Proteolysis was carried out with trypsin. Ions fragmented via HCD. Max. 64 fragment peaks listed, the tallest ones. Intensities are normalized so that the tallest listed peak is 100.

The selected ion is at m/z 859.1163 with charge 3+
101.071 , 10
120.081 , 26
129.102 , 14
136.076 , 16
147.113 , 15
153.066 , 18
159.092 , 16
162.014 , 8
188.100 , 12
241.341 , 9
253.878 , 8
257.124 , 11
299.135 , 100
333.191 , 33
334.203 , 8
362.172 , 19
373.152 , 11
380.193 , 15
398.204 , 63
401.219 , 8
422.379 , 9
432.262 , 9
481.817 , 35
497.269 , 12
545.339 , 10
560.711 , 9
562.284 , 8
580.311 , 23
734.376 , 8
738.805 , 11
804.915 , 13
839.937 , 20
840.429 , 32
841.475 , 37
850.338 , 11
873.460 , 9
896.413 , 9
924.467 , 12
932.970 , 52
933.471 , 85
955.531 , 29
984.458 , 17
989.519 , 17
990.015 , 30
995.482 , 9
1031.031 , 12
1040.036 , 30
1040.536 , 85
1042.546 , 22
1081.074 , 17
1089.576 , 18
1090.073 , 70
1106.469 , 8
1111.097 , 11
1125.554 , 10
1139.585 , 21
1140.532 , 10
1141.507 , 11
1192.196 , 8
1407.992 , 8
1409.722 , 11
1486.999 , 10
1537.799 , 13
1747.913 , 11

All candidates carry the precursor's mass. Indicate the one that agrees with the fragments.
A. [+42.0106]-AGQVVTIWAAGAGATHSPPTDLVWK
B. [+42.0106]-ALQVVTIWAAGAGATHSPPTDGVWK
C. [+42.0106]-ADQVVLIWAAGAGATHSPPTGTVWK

Option A, [+42.0106]-AGQVVTIWAAGAGATHSPPTDLVWK. How many b and y ions does each candidate match? 14 for A, 4 for B and 6 for C.

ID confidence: 99%
Fragment ions: 101.071 is immonium Q, 129.102 is y1-18, 147.113 is y1, 153.066 is b2-18, 159.092 is immonium W, 257.124 is internal AGAG, 299.135 is b3, 333.191 is y2, 380.193 is b4-18, 398.204 is b4, 401.219 is internal TIW, 432.262 is y3, 497.269 is b5, 545.339 is y4, 580.311 is b6-18, 839.937 is y17^2+, 924.467 is y18-17^2+, 932.970 is y18^2+, 933.471 is y18^2+ isotope, 955.531 is y8, 989.519 is y19^2+, 990.015 is y19^2+ isotope, 1031.031 is y20-18^2+, 1040.036 is y20^2+, 1042.546 is y9, 1081.074 is y21-17^2+, 1089.576 is y21^2+